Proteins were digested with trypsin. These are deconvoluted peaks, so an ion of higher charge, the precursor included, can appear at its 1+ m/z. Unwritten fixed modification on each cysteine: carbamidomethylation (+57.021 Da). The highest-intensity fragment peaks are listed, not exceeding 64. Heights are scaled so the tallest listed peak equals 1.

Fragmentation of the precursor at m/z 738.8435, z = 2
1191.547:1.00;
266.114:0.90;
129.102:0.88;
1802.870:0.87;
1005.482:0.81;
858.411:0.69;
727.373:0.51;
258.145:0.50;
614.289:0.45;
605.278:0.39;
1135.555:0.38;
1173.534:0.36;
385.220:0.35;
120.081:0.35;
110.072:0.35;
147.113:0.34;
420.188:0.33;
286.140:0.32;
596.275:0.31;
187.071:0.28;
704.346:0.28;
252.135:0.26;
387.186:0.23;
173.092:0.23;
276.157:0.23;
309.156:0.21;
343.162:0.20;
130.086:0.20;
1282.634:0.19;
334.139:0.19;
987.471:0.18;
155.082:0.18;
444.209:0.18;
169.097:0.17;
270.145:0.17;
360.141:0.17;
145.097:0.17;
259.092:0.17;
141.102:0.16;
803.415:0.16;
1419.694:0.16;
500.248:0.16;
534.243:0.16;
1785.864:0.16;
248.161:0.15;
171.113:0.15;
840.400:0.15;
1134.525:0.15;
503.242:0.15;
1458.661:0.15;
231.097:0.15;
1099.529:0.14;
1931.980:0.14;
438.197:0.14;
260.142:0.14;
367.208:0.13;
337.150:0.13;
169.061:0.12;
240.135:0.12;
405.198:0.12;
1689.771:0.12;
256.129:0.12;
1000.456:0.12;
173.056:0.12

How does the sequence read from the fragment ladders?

The precursor ion at m/z 738.8435 carries charge 2+, so its neutral mass is 1475.672 Da.

With water plus a proton (19.018) as the starting point, the y ladder from the C-terminus reads:
y1 147.113: +128.095 = K
y2 248.161: +101.048 = T
y3 385.220: +137.059 = H
y4 500.248: +115.028 = D
y5 614.289: +114.041 = N
y6 727.373: +113.084 = L/I
y7 858.411: +131.038 = M
y8 1005.482: +147.071 = F
y9 1134.525: +129.043 = E
y10 1191.547: +57.022 = G
Taking the last y ion from MH+ leaves 285.13 = a mass that would fit E + R, or V + W

b series read N-terminus first; origin at a proton (1.007):
b2 173.056: +172.049 = a mass that would fit D + G
b3 286.140: +113.084 = L/I
b4 343.162: +57.022 = G

That gives <gap 172.049>LGEFMLNDHTK; these steps do not settle the rest. Read L as L or I.

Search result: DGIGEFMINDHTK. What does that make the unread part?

The gap of 172.049 is DG, calculated 172.048.
Whole peptide: calculated 1475.671 Da, measured 1475.672.

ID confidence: confident
Annotated peaks: 110.072 is imm. H | 120.081 is imm. F | 129.102 is y1-H2O | 130.086 is y1-NH3 | 147.113 is y1 | 169.061 is int(GE-H2O) | 171.113 is int(GI) | 173.056 is b2 | 187.071 is int(GE) | 248.161 is y2 | 258.145 is a3 | 286.140 is b3 | 334.139 is int(GEF) | 343.162 is b4 | 367.208 is y3-H2O | 385.220 is y3 | 500.248 is y4 | 503.242 is y8^2 | 596.275 is y10^2 | 614.289 is y5 | 727.373 is y6 | 840.400 is y7-H2O | 858.411 is y7 | 987.471 is y8-H2O | 1005.482 is y8 | 1134.525 is y9 | 1173.534 is y10-H2O | 1191.547 is y10